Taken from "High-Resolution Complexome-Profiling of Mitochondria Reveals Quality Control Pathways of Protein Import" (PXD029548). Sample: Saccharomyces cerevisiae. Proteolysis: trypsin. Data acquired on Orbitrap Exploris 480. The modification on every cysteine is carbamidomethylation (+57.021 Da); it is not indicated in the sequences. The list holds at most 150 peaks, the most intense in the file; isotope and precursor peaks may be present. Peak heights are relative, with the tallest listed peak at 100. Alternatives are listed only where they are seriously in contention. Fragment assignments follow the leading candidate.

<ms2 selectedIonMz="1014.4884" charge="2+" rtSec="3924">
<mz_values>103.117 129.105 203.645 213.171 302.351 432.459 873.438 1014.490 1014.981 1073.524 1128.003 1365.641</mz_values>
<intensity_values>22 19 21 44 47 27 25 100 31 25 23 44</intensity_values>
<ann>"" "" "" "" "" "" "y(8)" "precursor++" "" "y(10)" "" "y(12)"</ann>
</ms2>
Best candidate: KGNVTYYEAEATSINPDR
Chance of being right: 60%
Observed mass: 2026.962 Da